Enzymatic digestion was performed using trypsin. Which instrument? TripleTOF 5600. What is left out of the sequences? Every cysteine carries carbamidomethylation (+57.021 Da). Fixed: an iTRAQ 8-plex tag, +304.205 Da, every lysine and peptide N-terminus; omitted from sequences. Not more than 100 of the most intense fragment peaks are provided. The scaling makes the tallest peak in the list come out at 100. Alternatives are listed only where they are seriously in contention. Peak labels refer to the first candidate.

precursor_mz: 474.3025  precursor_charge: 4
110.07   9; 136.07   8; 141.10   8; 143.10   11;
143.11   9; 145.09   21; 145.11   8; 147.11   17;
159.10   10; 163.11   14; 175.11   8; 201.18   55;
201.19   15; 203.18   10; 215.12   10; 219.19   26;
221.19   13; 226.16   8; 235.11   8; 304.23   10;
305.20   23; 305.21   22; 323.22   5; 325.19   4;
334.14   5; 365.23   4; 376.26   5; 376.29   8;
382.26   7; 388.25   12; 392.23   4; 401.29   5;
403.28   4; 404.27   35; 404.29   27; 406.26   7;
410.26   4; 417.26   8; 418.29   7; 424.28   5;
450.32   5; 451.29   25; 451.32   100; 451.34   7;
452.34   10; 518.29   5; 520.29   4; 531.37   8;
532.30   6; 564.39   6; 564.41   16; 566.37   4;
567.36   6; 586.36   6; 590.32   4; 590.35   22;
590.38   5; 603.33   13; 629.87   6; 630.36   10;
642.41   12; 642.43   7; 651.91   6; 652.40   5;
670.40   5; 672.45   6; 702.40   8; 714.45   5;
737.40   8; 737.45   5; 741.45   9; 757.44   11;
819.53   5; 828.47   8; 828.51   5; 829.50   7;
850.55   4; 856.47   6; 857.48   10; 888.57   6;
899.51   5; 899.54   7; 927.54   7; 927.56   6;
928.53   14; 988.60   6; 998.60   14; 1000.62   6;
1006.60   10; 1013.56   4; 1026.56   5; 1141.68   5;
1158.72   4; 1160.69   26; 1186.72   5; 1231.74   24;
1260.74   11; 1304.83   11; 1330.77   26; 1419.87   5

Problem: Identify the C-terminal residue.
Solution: K = lysine.

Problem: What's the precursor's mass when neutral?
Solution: Neutral mass = 4 × (m/z − 1.00728) = 1893.181 Da.

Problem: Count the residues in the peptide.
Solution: It has 12 residues.

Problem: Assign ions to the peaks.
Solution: y1 +K = 451.32; y1++ = 226.16; y2 +L = 564.41; y6 = 888.57; y9 +FLR = 1304.83; y10 +D = 1419.87; b1 +V = 404.27; b3 +AD = 590.35; b4 +F = 737.40; b6 +LR = 1006.60; b8 +PG = 1160.69; b10 +VA = 1330.77; y11-NH3++ = 737.45; b6-H2O = 988.60; a1 = 376.29; int ADF = 334.14; int FLR = 417.26

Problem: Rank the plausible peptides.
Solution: VADFLRPGVALK, 99%

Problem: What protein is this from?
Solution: HP domain-containing protein (Ahy_A03g015563, A0A445E0T2), residues 579 to 590.